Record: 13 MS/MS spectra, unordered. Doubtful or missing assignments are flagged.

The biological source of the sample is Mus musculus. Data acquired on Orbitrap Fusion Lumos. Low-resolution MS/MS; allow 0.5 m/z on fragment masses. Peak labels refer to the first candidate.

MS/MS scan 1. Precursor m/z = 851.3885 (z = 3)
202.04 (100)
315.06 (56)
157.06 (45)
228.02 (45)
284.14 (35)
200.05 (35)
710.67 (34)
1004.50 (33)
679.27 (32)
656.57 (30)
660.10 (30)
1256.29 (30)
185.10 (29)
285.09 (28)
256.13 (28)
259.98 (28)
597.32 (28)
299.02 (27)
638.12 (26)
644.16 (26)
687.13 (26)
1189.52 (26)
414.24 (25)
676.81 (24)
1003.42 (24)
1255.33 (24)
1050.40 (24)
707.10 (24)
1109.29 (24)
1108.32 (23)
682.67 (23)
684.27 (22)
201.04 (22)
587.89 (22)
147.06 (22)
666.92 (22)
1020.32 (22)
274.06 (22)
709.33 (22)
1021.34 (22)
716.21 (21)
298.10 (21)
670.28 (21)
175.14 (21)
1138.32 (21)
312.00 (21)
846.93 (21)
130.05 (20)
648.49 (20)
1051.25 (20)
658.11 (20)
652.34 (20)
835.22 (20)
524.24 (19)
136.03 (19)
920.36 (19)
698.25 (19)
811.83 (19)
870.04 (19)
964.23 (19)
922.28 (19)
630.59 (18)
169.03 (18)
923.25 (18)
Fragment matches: nothing assigned
Proposed sequence: no reliable match

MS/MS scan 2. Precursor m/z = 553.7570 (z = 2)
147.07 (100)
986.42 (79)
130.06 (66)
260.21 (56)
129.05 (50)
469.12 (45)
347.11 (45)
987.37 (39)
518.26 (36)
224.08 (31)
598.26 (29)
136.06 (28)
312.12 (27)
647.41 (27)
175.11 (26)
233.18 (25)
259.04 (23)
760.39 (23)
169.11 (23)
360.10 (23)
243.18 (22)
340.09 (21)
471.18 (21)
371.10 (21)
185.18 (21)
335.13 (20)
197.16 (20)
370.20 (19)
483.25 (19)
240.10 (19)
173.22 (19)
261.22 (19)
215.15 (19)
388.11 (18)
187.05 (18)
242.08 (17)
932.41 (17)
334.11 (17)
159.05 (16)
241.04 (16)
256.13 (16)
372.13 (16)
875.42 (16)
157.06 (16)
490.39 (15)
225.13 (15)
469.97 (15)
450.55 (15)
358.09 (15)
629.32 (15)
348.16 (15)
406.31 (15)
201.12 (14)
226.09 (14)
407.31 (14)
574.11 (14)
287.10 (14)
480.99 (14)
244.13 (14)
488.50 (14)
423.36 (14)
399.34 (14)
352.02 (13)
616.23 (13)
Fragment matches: nothing assigned
Proposed sequence: none found

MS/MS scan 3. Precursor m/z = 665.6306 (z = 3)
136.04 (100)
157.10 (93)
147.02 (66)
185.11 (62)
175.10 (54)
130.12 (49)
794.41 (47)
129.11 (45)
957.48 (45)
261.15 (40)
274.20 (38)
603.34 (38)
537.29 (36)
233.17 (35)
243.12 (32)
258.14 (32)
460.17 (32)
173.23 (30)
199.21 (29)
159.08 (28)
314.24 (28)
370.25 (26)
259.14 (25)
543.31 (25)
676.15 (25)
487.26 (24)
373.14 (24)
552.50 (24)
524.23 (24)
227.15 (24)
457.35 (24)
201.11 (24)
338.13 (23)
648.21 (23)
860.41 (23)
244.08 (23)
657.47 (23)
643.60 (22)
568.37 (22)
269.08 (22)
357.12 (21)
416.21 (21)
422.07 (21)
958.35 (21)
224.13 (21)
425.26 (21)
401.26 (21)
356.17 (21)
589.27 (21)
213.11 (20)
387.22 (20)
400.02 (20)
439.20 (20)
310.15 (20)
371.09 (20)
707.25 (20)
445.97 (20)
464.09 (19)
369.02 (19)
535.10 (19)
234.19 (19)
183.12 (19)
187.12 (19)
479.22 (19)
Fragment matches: nothing assigned
Proposed sequence: none found

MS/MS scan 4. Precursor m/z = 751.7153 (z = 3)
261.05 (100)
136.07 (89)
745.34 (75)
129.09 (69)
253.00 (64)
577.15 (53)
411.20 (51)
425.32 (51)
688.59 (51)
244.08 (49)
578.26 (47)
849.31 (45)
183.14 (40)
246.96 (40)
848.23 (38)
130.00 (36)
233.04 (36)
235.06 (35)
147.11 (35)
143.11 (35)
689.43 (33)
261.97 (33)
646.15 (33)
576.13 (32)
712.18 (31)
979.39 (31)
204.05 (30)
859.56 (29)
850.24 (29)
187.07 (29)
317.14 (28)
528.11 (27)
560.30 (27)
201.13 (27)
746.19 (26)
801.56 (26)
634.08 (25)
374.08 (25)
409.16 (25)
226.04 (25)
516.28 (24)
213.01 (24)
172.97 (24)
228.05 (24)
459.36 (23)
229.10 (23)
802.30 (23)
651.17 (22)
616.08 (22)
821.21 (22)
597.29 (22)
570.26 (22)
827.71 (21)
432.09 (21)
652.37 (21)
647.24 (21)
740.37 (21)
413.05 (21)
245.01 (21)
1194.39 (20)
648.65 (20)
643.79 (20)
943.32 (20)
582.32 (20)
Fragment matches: nothing assigned
Proposed sequence: none found

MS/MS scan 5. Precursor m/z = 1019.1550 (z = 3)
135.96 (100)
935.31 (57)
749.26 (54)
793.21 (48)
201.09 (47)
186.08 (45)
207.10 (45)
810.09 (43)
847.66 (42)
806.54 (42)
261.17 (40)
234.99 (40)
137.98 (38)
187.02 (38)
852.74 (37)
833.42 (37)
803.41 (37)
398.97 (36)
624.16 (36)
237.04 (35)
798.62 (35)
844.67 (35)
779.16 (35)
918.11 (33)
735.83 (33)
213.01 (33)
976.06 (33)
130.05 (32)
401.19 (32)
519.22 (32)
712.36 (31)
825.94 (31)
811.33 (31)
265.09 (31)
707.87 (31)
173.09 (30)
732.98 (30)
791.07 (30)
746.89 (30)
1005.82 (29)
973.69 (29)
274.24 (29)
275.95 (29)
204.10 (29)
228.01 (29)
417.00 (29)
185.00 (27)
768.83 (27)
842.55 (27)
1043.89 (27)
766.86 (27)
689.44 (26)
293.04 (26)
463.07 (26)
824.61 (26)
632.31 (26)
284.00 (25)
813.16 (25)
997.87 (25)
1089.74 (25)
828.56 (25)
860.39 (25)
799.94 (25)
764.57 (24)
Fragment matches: nothing assigned
Proposed sequence: no peptide assigned

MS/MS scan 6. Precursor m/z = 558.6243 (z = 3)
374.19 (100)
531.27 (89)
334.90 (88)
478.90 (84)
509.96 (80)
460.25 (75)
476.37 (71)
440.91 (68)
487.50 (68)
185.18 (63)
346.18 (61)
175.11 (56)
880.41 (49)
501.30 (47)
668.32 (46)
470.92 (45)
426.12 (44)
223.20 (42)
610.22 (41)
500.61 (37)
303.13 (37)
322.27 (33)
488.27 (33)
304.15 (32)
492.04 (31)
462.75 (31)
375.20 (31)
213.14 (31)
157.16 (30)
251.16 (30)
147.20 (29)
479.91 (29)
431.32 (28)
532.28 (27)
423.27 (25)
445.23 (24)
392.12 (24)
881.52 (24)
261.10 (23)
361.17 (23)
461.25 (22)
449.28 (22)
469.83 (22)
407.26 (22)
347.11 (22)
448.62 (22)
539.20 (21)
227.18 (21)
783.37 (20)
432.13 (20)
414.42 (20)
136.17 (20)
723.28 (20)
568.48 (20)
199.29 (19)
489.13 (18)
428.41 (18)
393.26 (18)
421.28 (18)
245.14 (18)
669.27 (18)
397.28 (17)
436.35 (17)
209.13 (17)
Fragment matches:
| m/z | ion |
|---|---|
| 175.11 | y_1 |
| 227.18 | b_2 |
| 361.17 | y_5^2+ |
| 407.26 | y_10^3+ |
| 445.23 | y_11^3+ |
| 478.90 | y_3 |
| 479.91 | y_3 13C |
| 610.22 | b_5 or y_10^2+ |
| 723.28 | b_6 |
Proposed sequence: [+42.0106]-ALLNRLASALES[+79.9663]HR isolated at M+1
Match confidence: leaning, 65%
Other contenders: LHAMFDQGEIVEKR isolated at M+1, doubtful, 15%

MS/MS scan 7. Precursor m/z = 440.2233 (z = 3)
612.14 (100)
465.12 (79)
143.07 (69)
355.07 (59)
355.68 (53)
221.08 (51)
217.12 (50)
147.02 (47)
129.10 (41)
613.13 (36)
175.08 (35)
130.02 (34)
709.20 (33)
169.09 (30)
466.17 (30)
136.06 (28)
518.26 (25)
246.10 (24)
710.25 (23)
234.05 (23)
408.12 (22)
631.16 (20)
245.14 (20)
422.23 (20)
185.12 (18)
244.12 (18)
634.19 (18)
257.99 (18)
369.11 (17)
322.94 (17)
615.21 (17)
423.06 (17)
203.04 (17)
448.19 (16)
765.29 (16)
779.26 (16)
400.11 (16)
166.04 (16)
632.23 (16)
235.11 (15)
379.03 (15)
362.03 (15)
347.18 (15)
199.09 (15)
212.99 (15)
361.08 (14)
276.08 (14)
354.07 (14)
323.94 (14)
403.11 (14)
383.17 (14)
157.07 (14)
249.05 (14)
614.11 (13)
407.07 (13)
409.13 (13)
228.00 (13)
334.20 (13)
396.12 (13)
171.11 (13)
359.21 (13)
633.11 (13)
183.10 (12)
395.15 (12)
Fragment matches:
| m/z | ion |
|---|---|
| 129.10 | y_1-H2O |
| 147.02 | y_1 |
| 355.68 | y_6^2+ |
| 379.03 | b_4-NH3 |
| 396.12 | b_4 |
| 631.16 | y_11^2+ |
| 709.20 | y_6 |
Proposed sequence: GS[+79.9663]GNRGVIVNHK isolated at M+1
Match confidence: tentative, 55%

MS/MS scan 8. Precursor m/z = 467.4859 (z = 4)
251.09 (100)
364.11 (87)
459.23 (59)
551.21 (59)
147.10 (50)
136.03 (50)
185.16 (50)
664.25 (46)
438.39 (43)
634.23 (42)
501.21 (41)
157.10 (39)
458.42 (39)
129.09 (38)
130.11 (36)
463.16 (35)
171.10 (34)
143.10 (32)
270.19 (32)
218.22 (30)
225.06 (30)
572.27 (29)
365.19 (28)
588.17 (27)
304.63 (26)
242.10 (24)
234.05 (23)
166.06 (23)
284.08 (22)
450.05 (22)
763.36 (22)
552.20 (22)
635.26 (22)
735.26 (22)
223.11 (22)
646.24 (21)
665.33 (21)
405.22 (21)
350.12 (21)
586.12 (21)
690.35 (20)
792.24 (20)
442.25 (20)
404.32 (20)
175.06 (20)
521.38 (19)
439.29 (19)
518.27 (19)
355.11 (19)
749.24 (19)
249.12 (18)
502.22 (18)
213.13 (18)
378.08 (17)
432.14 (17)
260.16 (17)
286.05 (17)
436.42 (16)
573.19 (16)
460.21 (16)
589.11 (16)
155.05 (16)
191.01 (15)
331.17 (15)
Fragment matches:
| m/z | ion |
|---|---|
| 129.09 | y_1-H2O |
| 147.10 | y_1 |
| 458.42 | y_9-H3PO4^2+ |
| 551.21 | y_10^2+ |
| 664.25 | y_12^2+ |
| 735.26 | y_14^2+ |
| 763.36 | y_15^2+ |
| 792.24 | y_16^2+ |
Proposed sequence: NPAGGAALLSEWKGT[+79.9663]GAGK isolated at M+2
Match confidence: leaning, 80%
Other contenders: NPAGGAALLS[+79.9663]EWKGTGAGK isolated at M+2, doubtful, 5%; VLNDMREEYEQLISK, doubtful, 5%

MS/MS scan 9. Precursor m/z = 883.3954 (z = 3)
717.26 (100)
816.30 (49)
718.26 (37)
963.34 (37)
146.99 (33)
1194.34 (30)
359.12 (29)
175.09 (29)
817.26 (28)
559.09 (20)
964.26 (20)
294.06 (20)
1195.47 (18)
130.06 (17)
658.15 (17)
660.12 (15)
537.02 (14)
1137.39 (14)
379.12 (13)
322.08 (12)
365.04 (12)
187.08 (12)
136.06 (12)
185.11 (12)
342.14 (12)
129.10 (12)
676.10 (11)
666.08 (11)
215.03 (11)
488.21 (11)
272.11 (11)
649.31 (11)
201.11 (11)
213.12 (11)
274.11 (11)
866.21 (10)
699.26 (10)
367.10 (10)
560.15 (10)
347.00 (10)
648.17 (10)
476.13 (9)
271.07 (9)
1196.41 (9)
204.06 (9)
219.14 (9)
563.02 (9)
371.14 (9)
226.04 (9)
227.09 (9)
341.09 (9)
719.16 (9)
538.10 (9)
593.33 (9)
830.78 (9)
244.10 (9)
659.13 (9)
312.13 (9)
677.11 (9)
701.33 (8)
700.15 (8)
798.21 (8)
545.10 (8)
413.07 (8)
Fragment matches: nothing assigned
Proposed sequence: no reliable match

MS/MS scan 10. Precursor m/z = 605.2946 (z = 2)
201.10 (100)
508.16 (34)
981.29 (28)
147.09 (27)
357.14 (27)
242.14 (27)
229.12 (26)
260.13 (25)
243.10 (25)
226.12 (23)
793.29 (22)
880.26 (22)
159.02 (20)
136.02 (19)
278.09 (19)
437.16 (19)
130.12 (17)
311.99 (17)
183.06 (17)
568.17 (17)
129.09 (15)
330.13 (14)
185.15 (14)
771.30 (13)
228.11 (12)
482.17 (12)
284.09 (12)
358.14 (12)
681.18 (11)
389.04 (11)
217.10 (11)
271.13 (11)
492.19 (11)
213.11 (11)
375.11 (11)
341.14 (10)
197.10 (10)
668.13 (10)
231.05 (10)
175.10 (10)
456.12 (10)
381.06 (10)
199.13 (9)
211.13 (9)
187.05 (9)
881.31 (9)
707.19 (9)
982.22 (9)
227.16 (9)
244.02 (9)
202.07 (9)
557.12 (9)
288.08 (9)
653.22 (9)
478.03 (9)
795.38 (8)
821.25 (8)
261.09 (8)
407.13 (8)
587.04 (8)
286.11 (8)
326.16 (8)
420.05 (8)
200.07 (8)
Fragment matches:
| m/z | ion |
|---|---|
| 129.09 | y_1-H2O |
| 147.09 | y_1 |
| 183.06 | b_2-H2O |
| 201.10 | b_2 |
| 242.14 | y_2-H2O |
| 260.13 | y_2 |
| 311.99 | b_3-H2O |
| 330.13 | b_3 |
| 357.14 | y_3 |
| 653.22 | b_6 |
Proposed sequence: EAES[+79.9663]VGSLPLK
Match confidence: leaning, 75%
Other contenders: EAESVGS[+79.9663]LPLK, doubtful, 20%

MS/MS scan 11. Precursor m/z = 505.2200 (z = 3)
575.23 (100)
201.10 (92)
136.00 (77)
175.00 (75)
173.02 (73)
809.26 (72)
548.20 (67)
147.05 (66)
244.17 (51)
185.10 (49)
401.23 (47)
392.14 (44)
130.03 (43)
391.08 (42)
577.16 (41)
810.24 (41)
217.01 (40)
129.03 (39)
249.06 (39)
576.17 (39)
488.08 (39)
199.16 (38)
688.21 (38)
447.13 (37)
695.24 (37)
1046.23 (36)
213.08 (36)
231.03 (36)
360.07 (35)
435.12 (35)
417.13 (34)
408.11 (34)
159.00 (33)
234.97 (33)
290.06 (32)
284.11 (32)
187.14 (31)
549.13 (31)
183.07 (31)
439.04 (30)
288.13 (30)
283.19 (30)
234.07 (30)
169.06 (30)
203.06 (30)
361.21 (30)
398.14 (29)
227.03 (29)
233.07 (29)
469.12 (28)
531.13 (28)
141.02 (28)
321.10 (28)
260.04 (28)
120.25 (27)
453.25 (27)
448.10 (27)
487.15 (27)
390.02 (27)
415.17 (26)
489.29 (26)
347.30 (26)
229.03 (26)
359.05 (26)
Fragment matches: nothing assigned
Proposed sequence: not identified

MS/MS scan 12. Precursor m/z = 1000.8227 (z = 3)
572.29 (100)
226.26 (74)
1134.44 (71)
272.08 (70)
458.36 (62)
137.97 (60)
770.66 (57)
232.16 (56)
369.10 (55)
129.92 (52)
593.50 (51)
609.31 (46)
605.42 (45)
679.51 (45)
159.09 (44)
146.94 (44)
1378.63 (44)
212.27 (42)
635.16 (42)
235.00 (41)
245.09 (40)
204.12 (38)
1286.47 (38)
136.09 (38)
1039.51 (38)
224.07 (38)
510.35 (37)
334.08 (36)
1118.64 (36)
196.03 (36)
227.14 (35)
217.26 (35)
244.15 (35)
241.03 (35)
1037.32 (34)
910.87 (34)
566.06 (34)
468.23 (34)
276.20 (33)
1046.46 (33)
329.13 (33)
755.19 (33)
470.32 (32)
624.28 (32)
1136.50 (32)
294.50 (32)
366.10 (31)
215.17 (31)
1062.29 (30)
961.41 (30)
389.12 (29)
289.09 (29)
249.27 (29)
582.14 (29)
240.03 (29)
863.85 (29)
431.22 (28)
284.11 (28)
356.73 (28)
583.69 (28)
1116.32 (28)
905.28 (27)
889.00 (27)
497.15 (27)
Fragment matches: nothing assigned
Proposed sequence: none found

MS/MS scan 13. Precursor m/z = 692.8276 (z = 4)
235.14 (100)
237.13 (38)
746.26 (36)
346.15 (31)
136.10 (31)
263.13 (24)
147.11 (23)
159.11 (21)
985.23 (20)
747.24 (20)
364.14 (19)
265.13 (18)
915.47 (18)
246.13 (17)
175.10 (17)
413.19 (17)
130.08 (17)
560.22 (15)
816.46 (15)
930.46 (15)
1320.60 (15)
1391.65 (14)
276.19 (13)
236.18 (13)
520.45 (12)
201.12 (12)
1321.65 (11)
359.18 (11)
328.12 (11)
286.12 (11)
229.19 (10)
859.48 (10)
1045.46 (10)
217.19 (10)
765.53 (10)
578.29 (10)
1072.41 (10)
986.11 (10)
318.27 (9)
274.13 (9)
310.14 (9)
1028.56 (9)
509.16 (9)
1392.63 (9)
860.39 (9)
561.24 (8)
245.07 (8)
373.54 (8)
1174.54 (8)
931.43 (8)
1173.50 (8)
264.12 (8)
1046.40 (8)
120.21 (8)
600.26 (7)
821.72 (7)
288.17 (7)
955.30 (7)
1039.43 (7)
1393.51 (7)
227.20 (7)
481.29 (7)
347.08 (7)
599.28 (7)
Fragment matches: nothing assigned
Proposed sequence: not identified